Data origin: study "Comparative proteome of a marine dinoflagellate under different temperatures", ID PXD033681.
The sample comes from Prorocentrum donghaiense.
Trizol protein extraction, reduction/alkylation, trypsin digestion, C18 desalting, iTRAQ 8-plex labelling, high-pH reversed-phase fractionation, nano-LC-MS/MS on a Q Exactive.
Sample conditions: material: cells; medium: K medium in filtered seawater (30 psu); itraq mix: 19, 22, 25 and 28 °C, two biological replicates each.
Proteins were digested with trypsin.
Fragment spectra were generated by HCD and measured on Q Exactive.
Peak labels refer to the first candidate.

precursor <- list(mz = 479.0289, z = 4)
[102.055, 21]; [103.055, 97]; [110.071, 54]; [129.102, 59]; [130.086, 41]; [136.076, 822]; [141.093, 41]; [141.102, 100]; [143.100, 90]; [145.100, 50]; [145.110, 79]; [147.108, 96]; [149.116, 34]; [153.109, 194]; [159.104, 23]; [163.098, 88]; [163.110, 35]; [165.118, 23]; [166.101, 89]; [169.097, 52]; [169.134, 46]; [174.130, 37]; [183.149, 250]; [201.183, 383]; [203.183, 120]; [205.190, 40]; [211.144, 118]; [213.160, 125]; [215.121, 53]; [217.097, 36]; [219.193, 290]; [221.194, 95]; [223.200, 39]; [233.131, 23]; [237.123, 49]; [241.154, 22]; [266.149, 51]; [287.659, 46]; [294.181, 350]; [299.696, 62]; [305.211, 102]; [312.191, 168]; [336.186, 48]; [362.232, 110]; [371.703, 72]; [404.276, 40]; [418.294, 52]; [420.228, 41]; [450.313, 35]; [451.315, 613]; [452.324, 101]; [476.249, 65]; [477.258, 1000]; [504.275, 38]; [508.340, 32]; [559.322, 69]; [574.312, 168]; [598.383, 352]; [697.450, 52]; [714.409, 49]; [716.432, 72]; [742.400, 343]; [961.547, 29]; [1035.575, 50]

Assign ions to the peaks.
{"451.315": "y1 +K[+304.2054]", "598.383": "y2 +F", "299.696": "y2^2+", "697.450": "y3 +V", "362.232": "b1 +[+304.2054]-G", "477.258": "b2 +D", "574.312": "b3 +P", "742.400": "b5 +PA", "1035.575": "b8-H2O", "714.409": "a5", "141.102": "internal-PA-CO", "169.097": "internal-PA", "183.149": "internal-PI-CO", "211.144": "internal-PI", "266.149": "internal-PPA", "294.181": "internal-PIT-H2O", "312.191": "internal-PIT", "136.076": "Y immonium", "305.211": "intact tag"}

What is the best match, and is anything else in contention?
[+304.2054]-GDPPAPITYVFK[+304.2054], firm

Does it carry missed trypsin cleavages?
None were missed.

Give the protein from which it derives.
sulfate adenylyltransferase (PCOR1329_LOCUS23557, A0ABN9RZH2, Prorocentrum cordatum), residues 419 to 430 (not unique: other genes encoding it, 1).